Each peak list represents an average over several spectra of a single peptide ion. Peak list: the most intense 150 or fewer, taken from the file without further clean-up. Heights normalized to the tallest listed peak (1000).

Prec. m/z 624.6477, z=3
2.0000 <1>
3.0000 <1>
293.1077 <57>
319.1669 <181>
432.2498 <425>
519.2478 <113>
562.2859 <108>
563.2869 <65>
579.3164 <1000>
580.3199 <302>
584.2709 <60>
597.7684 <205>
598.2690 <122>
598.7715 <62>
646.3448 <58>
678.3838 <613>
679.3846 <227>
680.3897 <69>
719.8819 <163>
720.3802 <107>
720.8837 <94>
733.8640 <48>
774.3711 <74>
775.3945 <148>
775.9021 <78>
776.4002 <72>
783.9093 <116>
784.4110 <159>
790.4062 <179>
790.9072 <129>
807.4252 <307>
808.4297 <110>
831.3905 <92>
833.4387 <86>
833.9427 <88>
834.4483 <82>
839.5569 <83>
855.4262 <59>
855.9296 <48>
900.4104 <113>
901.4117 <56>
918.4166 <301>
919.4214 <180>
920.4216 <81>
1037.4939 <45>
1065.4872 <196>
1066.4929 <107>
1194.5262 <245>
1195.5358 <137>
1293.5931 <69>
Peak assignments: 319.1669 is y3 +SGR, 432.2498 is y4 +L, 579.3164 is y5 +F, 678.3838 is y6 +V, 807.4252 is y7 +E, 733.8640 is y13^2, 790.4062 is y14^2 +L, 293.1077 is b2 +YE, 562.2859 is b4 +LR, 774.3711 is b6 +PD, 831.3905 is b7 +G, 918.4166 is b8 +S, 1065.4872 is b9 +F, 1194.5262 is b10 +E, 597.7684 is b10^2, 1293.5931 is b11 +V, 900.4104 is b8-H2O, 1037.4939 is a9, 563.2869 is b4 M+1, 580.3199 is y5 M+1, 598.2690 is b10^2 M+1, 598.7715 is b10^2 M+2, 679.3846 is y6 M+1, 680.3897 is y6 M+2, 790.9072 is y14^2 M+1, 808.4297 is y7 M+1, 901.4117 is b8-H2O M+1, 919.4214 is b8 M+1, 920.4216 is b8 M+2, 1066.4929 is b9 M+1, 1195.5358 is b10 M+1
Proposed peptide: YELRPDGSFEVFLSGR
P(correct): 0.99
Modified residues: none
Chemical formula: C85H126N22O26
Residues whose order the peaks leave open: Y1-E2, P5-D6, S14-R16

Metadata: The biological material was derived from Zea mays. The experiment used CID for fragmentation.